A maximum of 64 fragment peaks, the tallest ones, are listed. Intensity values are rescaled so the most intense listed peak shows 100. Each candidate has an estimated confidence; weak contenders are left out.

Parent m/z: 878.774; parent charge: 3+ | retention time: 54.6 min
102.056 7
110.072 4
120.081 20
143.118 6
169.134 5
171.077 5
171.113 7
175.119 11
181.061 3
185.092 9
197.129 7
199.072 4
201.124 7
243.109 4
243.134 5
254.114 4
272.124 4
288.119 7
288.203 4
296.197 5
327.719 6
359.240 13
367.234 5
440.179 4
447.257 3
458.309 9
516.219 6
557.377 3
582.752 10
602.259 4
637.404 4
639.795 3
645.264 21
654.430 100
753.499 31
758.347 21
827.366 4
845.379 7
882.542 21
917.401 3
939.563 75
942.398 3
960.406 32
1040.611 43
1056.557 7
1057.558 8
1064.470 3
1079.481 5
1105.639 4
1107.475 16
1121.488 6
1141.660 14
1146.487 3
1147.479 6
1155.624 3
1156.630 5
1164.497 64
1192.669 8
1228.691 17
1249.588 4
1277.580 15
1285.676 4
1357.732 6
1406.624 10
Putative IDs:
1) (carb)-TFSHELSDFGLESTTGEVPVVAIR, probability 75%
2) something else, probability 25%
Measured neutral mass: 2633.300 Da
Ions assigned:
175.119,y1
288.203,y2
359.240,y3
458.309,y4
557.377,y5
654.430,y6
327.719,y6 2+
753.499,y7
882.542,y8
939.563,y9
1040.611,y10
1141.660,y11
1228.691,y12
1357.732,y13
516.219,b4
645.264,b5
758.347,b6
845.379,b7
960.406,b8
1107.475,b9
1164.497,b10
582.752,b10 2+
1277.580,b11
1406.624,b12
637.404,y6-NH3
827.366,b7-H2O
942.398,b8-H2O
1146.487,b10-H2O
1079.481,a9
1249.588,a11
143.118,int GL-CO
169.134,int VP-CO
171.113,int GL
197.129,int VP
201.124,int LS
243.134,int EL
288.119,int TGE
296.197,int VPV
367.234,int PVVA
102.056,E immonium
110.072,H immonium
120.081,F immonium

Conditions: The material is from Mus musculus. Experimental condition: strain: NIH3T3; material: cell lysate; extract: biotinylated 20(S)-hydroxycholesterol probe pulldown. For digestion, trypsin was used. Fragmentation = HCD.